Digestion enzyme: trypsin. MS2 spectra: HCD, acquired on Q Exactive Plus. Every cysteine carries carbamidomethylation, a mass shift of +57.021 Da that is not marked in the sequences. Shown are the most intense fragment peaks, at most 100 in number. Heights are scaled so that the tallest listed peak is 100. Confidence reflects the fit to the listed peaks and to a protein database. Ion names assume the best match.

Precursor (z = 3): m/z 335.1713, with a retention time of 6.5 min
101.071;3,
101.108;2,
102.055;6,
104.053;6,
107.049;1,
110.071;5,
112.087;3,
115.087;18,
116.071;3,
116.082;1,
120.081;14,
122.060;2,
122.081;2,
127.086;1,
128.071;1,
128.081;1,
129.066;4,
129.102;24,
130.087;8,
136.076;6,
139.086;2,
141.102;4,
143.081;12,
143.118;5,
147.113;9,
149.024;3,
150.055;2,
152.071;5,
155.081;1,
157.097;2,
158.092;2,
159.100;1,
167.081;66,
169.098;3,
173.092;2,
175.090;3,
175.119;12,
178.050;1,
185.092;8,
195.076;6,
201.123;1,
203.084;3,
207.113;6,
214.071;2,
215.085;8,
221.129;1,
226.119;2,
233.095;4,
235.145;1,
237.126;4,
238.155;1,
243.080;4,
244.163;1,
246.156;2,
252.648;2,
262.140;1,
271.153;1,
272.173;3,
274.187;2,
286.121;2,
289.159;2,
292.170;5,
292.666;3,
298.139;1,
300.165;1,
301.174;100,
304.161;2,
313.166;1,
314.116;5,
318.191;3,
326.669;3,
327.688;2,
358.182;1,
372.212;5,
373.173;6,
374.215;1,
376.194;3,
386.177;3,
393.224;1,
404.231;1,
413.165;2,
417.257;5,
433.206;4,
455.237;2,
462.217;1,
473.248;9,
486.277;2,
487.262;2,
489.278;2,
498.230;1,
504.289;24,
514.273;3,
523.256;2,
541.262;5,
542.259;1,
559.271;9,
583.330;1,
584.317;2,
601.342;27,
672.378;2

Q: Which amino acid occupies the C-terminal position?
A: The residue is lysine (K).

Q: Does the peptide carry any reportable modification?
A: No, nothing to report.

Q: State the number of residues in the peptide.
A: Residue count: 9.

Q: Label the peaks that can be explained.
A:
mz,ion
147.113,y1
417.257,y3
504.289,y4
252.648,y4 2+
601.342,y5
301.174,y5 2+
672.378,y6
372.212,y7 2+
129.102,y1-H2O
130.087,y1-NH3
486.277,y4-H2O
487.262,y4-NH3
583.330,y5-H2O
584.317,y5-NH3
292.170,y5-H2O 2+
327.688,y6-H2O 2+
243.080,b2-H2O
314.116,b3-H2O
102.055,a1
233.095,a2
358.182,SNR internal
455.237,PSNR internal
101.108,immonium K
104.053,immonium M
112.087,immonium R-NH3

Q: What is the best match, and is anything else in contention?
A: EMAAPSNRK [99%]

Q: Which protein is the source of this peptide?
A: UBC core domain-containing protein (MARPO_0077s0013, A0A2R6WLF9), residues 126 to 134.

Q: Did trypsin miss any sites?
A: Yes: after R8 (1 in all).